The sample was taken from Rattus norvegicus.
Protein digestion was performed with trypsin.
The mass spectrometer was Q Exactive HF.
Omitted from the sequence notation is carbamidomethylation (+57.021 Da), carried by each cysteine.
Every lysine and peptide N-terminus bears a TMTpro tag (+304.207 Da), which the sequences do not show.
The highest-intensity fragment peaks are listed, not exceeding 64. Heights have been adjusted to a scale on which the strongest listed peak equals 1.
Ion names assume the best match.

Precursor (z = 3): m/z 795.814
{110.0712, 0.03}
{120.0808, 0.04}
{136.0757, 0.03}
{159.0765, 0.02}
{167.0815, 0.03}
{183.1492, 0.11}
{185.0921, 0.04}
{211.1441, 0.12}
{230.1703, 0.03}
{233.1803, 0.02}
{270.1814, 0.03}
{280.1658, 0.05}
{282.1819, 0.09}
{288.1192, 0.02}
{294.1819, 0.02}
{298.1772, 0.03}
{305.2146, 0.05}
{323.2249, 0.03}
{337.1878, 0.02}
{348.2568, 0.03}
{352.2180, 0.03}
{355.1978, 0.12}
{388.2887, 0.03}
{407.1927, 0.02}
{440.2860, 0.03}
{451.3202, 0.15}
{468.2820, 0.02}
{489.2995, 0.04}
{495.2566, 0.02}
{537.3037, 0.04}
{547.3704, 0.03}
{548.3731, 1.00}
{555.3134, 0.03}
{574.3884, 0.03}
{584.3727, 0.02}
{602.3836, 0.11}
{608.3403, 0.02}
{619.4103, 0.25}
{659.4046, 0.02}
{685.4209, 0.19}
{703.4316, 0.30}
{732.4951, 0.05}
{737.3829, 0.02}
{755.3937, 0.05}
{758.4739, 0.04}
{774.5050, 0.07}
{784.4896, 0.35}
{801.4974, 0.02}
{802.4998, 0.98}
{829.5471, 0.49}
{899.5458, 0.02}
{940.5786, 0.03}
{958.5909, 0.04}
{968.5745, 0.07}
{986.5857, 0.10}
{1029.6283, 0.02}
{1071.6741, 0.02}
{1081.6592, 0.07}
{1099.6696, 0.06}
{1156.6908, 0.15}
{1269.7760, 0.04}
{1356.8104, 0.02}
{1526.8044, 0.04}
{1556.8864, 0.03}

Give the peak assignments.
internal SA 159.0765, internal PS-18 167.0815, internal PL-28 183.1492, internal PS 185.0921, internal PL 211.1441, internal TVP-18 280.1658, internal PLA 282.1819, internal SAE 288.1192, internal TVP 298.1772, intact tag 305.2146, internal PSIG 355.1978, y1 451.3202, internal PSIGL 468.2820, b2 489.2995, y2 548.3731, internal PSIGLS 555.3134, a3 574.3884, b3-18 584.3727, b3 602.3836, y3 619.4103, b4-18 685.4209, b4 703.4316, y4 732.4951, a5 774.5050, b5-18 784.4896, b5 802.4998, y5 829.5471, b6 899.5458, y6-18 940.5786, y6 958.5909, b7-18 968.5745, b7 986.5857, y7 1029.6283, a8 1071.6741, b8-18 1081.6592, b8 1099.6696, b9 1156.6908, b10 1269.7760, b11 1356.8104, b13 1556.8864

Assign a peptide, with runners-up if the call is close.
PSITVPSIGLSAEPLAPK
Chance of being right: 99%
Also possible: none close

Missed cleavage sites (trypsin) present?
No missed cleavages.

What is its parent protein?
Microtubule-associated protein 2 (Map2, P15146), residues 243 to 260.